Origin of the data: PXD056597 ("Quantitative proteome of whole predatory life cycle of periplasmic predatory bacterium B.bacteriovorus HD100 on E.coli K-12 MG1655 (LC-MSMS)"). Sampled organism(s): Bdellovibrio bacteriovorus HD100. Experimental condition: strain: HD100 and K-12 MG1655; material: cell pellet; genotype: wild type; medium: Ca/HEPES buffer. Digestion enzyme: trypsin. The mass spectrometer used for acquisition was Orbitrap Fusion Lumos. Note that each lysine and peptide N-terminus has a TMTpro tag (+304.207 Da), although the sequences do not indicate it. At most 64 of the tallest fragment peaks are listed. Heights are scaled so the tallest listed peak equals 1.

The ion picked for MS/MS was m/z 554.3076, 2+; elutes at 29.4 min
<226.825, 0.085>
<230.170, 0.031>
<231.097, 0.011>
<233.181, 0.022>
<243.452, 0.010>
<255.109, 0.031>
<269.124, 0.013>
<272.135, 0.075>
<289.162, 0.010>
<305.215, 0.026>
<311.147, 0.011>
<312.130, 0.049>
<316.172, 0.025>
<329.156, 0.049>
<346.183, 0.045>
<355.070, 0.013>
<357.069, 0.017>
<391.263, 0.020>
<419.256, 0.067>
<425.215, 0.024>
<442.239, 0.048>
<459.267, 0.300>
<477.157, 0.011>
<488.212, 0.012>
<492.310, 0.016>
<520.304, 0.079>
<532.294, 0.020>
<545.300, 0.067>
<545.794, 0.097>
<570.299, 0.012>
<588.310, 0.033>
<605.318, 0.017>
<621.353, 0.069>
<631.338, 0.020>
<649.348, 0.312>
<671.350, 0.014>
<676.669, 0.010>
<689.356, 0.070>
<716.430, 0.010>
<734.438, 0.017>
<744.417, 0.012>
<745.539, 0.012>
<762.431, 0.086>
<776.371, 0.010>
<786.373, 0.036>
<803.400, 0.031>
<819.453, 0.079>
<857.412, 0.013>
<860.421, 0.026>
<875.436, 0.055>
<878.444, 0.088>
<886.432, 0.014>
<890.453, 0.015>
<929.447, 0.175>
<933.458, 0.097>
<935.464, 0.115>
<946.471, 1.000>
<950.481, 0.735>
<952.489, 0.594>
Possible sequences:
1. NTELGNR	secure, 99%
PTMs: only the fixed ones
Formula: C39[13C]7H79N13[15N]2O16
Calculated monoisotopic mass: 1106.6005 Da
Error: +0.2 ppm
Intensity explained: 32%
Bonds covered: 5 of 6
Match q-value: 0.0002
Protein: Glutamine--tRNA ligase (glnS, Q6MN89)
Protein's organism: Bdellovibrio bacteriovorus
Stretches of unproven order: N6-R7
Interpreted peaks: 272.14 y2-NH3; 289.16 y2; 305.22 cleaved tag; 329.16 y3-NH3; 346.18 y3; 391.26 a1; 419.26 b1; 442.24 y4-NH3; 459.27 y4; 492.31 a2; 520.30 b2; 545.30 parent-H2O++; 545.79 parent-NH3++; 570.30 y5-H2O; 588.31 y5; 621.35 a3; 631.34 b3-H2O; 649.35 b3; 671.35 y6-H2O; 689.36 y6; 734.44 a4; 744.42 b4-H2O; 762.43 b4; 819.45 b5